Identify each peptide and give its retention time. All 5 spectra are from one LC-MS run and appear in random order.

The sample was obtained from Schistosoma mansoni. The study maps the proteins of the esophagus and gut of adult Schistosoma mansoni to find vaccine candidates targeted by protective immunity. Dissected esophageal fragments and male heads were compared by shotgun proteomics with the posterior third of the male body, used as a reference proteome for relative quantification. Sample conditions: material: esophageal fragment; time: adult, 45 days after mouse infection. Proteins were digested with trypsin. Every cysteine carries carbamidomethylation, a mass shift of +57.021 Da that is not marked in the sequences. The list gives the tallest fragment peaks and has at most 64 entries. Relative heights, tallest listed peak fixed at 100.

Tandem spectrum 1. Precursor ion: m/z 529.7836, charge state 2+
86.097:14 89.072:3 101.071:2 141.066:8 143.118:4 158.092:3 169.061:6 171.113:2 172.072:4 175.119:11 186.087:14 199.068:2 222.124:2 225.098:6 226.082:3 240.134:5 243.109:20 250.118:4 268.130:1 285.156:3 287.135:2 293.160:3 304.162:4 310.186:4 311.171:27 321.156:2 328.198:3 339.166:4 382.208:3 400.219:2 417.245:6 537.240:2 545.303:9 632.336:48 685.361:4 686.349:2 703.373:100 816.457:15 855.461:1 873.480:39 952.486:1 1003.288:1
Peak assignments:
m/z 175.119: y1
m/z 304.162: y2
m/z 417.245: y3
m/z 545.303: y4
m/z 632.336: y5
m/z 703.373: y6
m/z 816.457: y7
m/z 873.480: y8
m/z 186.087: b2
m/z 243.109: b3
m/z 287.135: y2-NH3
m/z 400.219: y3-NH3
m/z 685.361: y6-H2O
m/z 686.349: y6-NH3
m/z 855.461: y8-H2O
m/z 169.061: b2-NH3
m/z 225.098: b3-H2O
m/z 226.082: b3-NH3
m/z 339.166: b4-NH3
m/z 158.092: a2
m/z 143.118: int. GL-CO
m/z 171.113: int. GL
m/z 172.072: int. NG
m/z 285.156: int. NGL
m/z 86.097: immonium L/I
m/z 101.071: immonium Q
Suggested sequence: ANGLASQLER
Certainty: 99%
Could also be: none in contention
Retention time: 33.3 min

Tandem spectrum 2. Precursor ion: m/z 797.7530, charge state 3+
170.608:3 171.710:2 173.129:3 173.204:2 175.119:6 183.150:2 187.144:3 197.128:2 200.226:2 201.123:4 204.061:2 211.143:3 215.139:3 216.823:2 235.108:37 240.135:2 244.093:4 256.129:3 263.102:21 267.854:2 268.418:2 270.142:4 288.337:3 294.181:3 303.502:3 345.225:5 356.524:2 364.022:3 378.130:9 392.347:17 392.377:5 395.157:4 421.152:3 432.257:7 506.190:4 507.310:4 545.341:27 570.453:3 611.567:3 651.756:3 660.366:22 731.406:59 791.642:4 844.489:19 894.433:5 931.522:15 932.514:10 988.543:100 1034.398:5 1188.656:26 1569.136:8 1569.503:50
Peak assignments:
m/z 175.119: y1
m/z 345.225: y3
m/z 432.257: y4
m/z 545.341: y5
m/z 660.366: y6
m/z 731.406: y7
m/z 844.489: y8
m/z 931.522: y9
m/z 988.543: y10
m/z 1188.656: y12
m/z 263.102: b2
m/z 378.130: b3
m/z 506.190: b4
m/z 235.108: a2
m/z 173.129: int. IS-CO
m/z 183.150: int. PL-CO
m/z 187.144: int. LT-CO
m/z 197.128: int. LT-H2O
m/z 201.123: int. IS
m/z 211.143: int. PL
m/z 215.139: int. LT
m/z 244.093: int. DQ
Suggested sequence: DFDQPLTISSVSLGSLADISGLR
Certainty: 99%
Could also be: none in contention
Retention time: 86.0 min

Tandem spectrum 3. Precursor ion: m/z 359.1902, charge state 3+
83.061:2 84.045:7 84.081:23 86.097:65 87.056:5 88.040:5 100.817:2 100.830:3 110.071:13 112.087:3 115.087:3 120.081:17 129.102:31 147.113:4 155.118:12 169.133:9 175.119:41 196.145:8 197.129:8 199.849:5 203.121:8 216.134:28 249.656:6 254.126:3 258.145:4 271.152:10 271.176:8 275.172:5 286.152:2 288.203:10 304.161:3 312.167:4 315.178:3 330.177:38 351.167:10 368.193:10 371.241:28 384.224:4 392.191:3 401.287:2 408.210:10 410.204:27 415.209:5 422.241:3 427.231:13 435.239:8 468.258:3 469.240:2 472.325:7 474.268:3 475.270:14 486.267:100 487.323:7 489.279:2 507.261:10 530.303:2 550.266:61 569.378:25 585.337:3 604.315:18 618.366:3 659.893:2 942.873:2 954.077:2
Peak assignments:
m/z 175.119: y1
m/z 288.203: y2
m/z 435.239: y3
m/z 550.266: y4
m/z 216.134: b2
m/z 330.177: b3
m/z 427.231: b4
m/z 271.176: y2-NH3
m/z 371.241: y3-CH4SO
m/z 486.267: y4-CH4SO
m/z 585.337: y5-CH4SO
m/z 312.167: b3-H2O
m/z 410.204: b4-NH3
m/z 84.081: immonium K-NH3
m/z 86.097: immonium L/I
m/z 87.056: immonium N
m/z 88.040: immonium D
m/z 112.087: immonium R-NH3
Suggested sequence: SKNPVDM[Oxidation]LR
Certainty: 99%
Could also be: none in contention
Retention time: 25.4 min

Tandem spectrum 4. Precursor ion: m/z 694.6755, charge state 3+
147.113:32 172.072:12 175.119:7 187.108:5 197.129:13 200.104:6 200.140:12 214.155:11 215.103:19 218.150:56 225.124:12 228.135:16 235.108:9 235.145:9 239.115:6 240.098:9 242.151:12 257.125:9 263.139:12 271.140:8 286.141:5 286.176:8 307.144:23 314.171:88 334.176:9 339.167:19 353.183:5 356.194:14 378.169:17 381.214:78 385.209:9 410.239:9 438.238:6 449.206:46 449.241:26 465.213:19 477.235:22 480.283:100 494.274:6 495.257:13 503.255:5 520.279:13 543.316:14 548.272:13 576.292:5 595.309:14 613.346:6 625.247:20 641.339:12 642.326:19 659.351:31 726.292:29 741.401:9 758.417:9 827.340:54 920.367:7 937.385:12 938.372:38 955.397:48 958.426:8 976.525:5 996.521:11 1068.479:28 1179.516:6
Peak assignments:
m/z 147.113: y1
m/z 307.144: y2
m/z 465.213: y4
m/z 625.247: y5
m/z 726.292: y6
m/z 827.340: y7
m/z 955.397: y8
m/z 1068.479: y9
m/z 242.151: b2
m/z 356.194: b3
m/z 659.351: b6
m/z 758.417: b7
m/z 937.385: y8-H2O
m/z 938.372: y8-NH3
m/z 1179.516: y10-NH3
m/z 225.124: b2-NH3
m/z 339.167: b3-NH3
m/z 438.238: b4-NH3
m/z 494.274: b5-H2O
m/z 495.257: b5-NH3
m/z 641.339: b6-H2O
m/z 642.326: b6-NH3
m/z 996.521: b9-H2O
m/z 214.155: a2
m/z 200.140: int. LN-CO
m/z 228.135: int. LN
m/z 257.125: int. QQ
m/z 271.140: int. NVG
Suggested sequence: QLNVGFVQQIQTTCSACK
Certainty: 99%
Could also be: none in contention
Retention time: 52.9 min

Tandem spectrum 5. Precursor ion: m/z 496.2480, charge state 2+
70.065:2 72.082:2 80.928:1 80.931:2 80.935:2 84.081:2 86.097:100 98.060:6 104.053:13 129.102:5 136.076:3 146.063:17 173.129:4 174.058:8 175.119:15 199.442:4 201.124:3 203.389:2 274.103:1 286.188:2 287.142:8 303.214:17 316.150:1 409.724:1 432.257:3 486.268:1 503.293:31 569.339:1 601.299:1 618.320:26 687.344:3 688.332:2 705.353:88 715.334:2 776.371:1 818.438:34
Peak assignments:
m/z 175.119: y1
m/z 303.214: y2
m/z 432.257: y3
m/z 503.293: y4
m/z 618.320: y5
m/z 705.353: y6
m/z 818.438: y7
m/z 409.724: y7^2
m/z 174.058: b1
m/z 287.142: b2
m/z 286.188: y2-NH3
m/z 486.268: y4-NH3
m/z 601.299: y5-NH3
m/z 687.344: y6-H2O
m/z 688.332: y6-NH3
m/z 146.063: a1
m/z 173.129: int. LS-CO
m/z 201.124: int. LS
m/z 274.103: int. SDA
m/z 316.150: int. LSD
m/z 84.081: immonium K-NH3
m/z 86.097: immonium L/I
m/z 104.053: immonium M
Suggested sequence: [Acetyl]-MLSDAEKR
Certainty: 99%
Could also be: none in contention
Retention time: 33.0 min